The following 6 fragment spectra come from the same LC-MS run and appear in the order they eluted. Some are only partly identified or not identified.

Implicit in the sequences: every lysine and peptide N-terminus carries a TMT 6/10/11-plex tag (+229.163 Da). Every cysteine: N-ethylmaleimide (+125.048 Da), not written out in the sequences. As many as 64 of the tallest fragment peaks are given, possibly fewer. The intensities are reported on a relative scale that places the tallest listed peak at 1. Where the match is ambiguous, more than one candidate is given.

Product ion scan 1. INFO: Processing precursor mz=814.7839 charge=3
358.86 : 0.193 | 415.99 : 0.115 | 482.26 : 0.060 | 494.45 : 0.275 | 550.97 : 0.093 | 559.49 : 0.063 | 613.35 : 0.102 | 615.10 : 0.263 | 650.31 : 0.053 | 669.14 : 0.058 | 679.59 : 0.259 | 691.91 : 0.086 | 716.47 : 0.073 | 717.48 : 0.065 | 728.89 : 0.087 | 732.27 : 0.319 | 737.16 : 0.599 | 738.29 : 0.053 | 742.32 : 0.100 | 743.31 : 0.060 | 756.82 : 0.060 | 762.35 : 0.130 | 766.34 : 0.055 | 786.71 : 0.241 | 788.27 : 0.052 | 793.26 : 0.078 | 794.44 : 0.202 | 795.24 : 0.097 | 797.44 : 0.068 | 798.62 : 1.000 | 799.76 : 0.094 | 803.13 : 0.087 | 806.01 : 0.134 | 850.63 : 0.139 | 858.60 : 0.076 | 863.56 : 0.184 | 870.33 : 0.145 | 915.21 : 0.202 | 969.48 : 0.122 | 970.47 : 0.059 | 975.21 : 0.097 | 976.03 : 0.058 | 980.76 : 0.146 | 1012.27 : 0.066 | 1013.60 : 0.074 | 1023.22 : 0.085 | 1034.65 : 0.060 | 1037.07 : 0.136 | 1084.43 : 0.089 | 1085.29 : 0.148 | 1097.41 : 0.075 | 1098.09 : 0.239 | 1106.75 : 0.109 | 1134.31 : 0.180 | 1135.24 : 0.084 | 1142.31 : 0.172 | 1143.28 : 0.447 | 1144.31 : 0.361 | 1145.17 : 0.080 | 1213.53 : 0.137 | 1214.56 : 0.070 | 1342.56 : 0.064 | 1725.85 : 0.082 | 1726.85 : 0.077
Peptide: KASLELQEDVQEMHAVR with an M+1 precursor (99%)
Modified residues: only the fixed ones
Backbone bonds with an ion: 11 of 16
Neutral mass: 2441.330 Da (M+1 peak)
Interpreted peaks:
737.16,b9++
494.45,b5++
615.10,b7++
679.59,b8++
786.71,b10++
915.21,b12++
1134.31,b16++
980.76,b13++
870.33,y7
850.63,b11++
1213.53,y10
969.48,y8
613.35,y5
742.32,y6
550.97,b6++
1084.43,y9
858.60,b4
1214.56,y10 isotope
559.49,a1
743.31,y6 isotope
482.26,y4
970.47,y8 isotope

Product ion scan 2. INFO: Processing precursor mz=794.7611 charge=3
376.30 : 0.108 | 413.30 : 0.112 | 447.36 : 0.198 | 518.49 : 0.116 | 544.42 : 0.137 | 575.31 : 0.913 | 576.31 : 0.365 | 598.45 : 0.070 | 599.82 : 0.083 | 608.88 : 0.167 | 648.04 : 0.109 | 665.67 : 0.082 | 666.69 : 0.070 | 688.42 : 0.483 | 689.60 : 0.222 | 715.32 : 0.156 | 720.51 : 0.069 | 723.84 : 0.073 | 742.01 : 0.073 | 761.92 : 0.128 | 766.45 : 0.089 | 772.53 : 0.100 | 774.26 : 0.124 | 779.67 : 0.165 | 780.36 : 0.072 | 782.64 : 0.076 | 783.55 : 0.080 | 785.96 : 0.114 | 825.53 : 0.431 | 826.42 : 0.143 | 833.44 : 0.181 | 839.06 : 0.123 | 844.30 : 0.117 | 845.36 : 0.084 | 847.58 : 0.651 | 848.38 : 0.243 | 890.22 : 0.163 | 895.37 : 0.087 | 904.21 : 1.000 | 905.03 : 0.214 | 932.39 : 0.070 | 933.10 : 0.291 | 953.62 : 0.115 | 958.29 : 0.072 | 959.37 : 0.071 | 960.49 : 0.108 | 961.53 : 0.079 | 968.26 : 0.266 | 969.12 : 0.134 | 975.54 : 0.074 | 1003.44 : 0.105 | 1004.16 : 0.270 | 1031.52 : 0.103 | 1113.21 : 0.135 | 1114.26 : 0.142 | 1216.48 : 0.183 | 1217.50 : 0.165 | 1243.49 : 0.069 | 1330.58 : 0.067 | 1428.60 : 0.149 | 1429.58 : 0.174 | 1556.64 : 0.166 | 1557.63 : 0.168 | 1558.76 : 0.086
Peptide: SCAVENEELVQHLGAAK with an M+1 precursor (98%)
Modified residues: only the fixed ones
Backbone bonds with an ion: 13 of 16
Neutral mass: 2381.261 Da (M+1 peak)
Interpreted peaks:
904.21,b13++
575.31,y4
847.58,b12++
688.42,y5
825.53,y6
576.31,y4 isotope
968.26,b15++
689.60,y5 isotope
447.36,y2
1216.48,b8
1557.63,b11 isotope
608.88,b8++
1556.64,b11
1217.50,b8 isotope
715.32,b4
1428.60,b10
826.42,y6 isotope
844.30,b5
953.62,y7
413.30,y6++
648.04,y10++
376.30,y1
1003.44,b16++
895.37,b13-NH3++ or b13-H2O++
599.82,b8-H2O++
665.67,b9++
958.29,b6
932.39,b14++

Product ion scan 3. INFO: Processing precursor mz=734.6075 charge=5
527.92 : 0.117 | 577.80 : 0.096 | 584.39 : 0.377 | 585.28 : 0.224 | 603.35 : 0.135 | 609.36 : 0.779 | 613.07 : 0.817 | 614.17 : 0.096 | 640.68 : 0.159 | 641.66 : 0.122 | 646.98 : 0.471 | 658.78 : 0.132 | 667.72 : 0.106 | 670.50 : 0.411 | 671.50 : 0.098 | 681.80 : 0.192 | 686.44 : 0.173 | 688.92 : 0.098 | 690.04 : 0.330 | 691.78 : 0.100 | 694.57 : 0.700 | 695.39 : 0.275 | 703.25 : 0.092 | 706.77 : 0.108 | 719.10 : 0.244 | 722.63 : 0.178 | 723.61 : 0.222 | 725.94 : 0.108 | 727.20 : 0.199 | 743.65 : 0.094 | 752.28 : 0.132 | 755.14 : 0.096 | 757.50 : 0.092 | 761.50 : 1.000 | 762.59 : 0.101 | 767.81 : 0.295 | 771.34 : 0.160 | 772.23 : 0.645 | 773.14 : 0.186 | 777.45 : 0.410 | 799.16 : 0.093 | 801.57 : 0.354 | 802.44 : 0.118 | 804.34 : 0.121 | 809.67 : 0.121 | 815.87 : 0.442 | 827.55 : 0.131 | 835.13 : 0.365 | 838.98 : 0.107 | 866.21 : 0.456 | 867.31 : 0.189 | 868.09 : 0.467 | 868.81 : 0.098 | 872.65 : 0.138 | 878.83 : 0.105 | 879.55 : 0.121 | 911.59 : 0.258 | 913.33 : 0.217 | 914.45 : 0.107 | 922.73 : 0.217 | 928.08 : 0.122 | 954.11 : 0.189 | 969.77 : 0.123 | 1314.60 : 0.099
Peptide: VLAAPQEESNAQKIEDVYGLNGQIEHK with an M+1 precursor (98%)
Modified residues: only the fixed ones
Backbone bonds with an ion: 10 of 26
Neutral mass: 3668.001 Da (M+1 peak)
Interpreted peaks:
613.07,y9++
694.57,y10++
868.09,y19+++
866.21,y13++
777.45,y16+++
584.39,b4
801.57,y12++
922.73,y14++
954.11,y21+++
969.77,b14++
809.67,b6
527.92,y7++

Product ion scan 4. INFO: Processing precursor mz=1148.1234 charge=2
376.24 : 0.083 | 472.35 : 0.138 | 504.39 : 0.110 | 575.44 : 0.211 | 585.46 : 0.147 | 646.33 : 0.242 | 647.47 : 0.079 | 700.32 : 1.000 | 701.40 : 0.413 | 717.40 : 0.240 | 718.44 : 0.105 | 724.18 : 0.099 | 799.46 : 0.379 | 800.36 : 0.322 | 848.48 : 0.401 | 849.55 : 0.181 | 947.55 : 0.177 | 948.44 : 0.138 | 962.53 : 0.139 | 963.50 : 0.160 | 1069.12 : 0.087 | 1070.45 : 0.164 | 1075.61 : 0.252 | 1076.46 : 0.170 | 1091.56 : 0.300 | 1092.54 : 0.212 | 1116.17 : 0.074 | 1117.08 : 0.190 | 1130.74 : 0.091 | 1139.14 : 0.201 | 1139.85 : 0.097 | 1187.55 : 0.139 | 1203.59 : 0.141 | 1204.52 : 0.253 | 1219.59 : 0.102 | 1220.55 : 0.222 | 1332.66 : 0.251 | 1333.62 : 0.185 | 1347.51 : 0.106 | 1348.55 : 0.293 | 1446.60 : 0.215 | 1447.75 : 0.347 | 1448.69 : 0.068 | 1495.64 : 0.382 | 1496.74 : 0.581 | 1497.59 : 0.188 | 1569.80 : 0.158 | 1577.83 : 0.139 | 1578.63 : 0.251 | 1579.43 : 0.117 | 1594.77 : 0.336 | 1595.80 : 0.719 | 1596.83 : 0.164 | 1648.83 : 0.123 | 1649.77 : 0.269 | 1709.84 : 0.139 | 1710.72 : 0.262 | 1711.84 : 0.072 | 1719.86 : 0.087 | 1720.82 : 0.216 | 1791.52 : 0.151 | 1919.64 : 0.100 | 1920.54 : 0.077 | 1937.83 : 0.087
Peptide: QNLDVYEQQVMAAAQK with an M+1 precursor (95%)
Modified residues: only the fixed ones
Backbone bonds with an ion: 14 of 15
Neutral mass: 2294.232 Da (M+1 peak)
Interpreted peaks:
700.32,b4
701.40,b4 isotope
848.48,y6
1495.64,y11
799.46,b5
1594.77,y12
1091.56,b7
1075.61,y8
1332.66,y10
646.33,y4
717.40,y5
1446.60,b10
1092.54,b7 isotope
575.44,y3
1333.62,y10 isotope
849.55,y6 isotope
947.55,y7
1076.46,y8 isotope
585.46,b3
1203.59,y9
1577.83,b11
1709.84,y13
962.53,b6
472.35,b2
1648.83,b12
504.39,y2
1347.51,b9
718.44,y5 isotope
1219.59,b8
1719.86,b13
376.24,y1
647.47,y4 isotope

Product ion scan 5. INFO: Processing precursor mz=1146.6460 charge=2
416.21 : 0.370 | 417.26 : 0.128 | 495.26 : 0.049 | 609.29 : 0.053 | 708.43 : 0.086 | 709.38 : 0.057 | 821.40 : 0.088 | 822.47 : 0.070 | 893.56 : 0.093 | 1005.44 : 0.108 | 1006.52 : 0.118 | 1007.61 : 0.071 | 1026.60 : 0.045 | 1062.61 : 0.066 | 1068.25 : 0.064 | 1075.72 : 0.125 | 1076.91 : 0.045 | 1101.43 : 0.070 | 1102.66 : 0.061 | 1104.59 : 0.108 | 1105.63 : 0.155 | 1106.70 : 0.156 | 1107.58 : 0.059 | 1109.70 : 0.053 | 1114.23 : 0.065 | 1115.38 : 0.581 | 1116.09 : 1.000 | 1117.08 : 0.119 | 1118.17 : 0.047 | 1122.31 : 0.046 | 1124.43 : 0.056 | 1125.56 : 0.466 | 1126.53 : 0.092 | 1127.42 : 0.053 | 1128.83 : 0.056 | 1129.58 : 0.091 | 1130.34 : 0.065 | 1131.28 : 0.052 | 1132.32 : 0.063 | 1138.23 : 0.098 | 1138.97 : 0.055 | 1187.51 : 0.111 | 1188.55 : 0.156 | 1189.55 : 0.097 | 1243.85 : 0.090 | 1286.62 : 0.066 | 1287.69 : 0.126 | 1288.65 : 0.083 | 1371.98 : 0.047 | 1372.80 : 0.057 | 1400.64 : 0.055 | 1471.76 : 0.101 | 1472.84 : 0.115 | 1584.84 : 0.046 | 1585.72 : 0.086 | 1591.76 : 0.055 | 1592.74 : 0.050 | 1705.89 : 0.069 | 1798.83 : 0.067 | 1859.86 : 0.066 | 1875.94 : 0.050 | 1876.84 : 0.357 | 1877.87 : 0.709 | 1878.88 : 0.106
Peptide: AGHNVIALVGGSTALLGDPSGR with an M+1 precursor (80%); or other (20%)
Neutral mass: 2291.277 Da (M+1 peak)
Interpreted peaks:
416.21,y4
417.26,y4 isotope
1287.69,b12-H2O
1187.51,y13
1005.44,b8
1104.59,b9
821.40,b6
708.43,b5
1286.62,y14
609.29,b4
1875.94,b18
495.26,b3

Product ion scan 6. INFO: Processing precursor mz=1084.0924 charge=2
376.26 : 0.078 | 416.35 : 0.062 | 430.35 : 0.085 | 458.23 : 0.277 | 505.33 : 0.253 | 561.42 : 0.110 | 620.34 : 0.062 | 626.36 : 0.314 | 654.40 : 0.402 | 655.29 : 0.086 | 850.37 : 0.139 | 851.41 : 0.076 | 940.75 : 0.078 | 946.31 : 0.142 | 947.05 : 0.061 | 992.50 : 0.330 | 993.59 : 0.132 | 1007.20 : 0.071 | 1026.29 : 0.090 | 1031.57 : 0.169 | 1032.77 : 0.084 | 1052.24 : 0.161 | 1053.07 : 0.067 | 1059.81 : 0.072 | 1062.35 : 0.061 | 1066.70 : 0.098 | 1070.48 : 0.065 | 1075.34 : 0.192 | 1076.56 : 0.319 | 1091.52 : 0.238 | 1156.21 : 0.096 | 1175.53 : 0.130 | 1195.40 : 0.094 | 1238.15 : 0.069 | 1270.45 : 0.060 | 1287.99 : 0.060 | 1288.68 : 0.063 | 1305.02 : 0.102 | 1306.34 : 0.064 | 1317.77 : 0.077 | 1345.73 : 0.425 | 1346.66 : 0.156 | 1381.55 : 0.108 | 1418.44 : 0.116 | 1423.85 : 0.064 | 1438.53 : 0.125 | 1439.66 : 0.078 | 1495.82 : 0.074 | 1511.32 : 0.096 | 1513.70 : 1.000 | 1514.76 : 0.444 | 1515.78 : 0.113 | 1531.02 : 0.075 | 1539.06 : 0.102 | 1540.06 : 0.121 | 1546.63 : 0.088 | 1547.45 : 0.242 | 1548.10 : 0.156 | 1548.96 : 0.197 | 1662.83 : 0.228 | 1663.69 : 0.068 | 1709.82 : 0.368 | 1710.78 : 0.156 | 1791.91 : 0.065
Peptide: PMPVPQLVPETEDEK (99%)
Modified residues: only the fixed ones
Backbone bonds with an ion: 9 of 14
Neutral mass: 2166.170 Da
Interpreted peaks:
1513.70,y11
1514.76,y11 isotope
654.40,b4
1709.82,y13
992.50,b7
1076.56,y7
626.36,a4
458.23,b2
505.33,y2
1091.52,b8
1662.83,b13
1075.34,p-H2O++
1710.78,y13 isotope
850.37,y5
993.59,b7 isotope
1175.53,y8
655.29,b4 isotope
430.35,a2
376.26,y1
1317.77,b10
1495.82,y11-H2O
1663.69,b13 isotope
1791.91,b14
1288.68,y9
620.34,y3

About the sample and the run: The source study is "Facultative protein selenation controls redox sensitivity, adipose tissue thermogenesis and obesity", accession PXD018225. In terms of species, the sample is from Mus musculus. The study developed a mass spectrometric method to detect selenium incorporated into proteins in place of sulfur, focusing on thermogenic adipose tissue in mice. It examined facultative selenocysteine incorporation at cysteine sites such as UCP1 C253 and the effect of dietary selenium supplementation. Protease: trypsin. Instrument used: LTQ Orbitrap Velos. Fragmentation used: CID. Fragment masses are of low resolution, good to about 0.5 m/z.